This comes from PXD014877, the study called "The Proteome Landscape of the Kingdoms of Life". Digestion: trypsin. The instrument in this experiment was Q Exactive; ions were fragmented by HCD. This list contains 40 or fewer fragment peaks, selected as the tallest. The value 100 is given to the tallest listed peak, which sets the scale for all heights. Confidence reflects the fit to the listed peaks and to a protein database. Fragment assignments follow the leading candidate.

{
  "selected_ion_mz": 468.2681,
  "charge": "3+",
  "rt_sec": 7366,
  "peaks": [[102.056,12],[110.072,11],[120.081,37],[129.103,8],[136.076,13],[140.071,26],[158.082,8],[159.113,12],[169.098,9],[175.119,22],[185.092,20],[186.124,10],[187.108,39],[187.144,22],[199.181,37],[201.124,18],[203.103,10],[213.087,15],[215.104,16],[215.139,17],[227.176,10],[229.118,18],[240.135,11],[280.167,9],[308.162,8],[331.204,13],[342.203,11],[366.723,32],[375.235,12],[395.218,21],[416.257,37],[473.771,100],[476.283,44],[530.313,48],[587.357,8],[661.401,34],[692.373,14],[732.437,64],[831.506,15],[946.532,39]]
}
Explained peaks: a1 at 102.06 | y1 at 175.12 | internal DV-CO at 187.11 | internal TL-CO at 187.14 | internal LI-CO at 199.18 | internal SL at 201.12 | a2 at 203.10 | b2-H2O at 213.09 | internal DV at 215.10 | internal TL at 215.14 | internal LI at 227.18 | internal ID at 229.12 | y5^2+ at 331.20 | internal LID at 342.20 | y6^2+ at 366.72 | y3 at 375.24 | y7^2+ at 416.26 | y8^2+ at 473.77 | y4 at 476.28 | y9^2+ at 530.31 | y5 at 661.40 | y6 at 732.44 | y7 at 831.51 | y8 at 946.53
Proposed peptides:
  ETLIDVAK[+57.0215]TSLR (prob. 90%)
Matched intensity: 75% | Bond coverage: 8 of 11 | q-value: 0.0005 | Precursor neutral mass: 1401.782 Da | Stretches of unproven order: E1-L3, S10-L11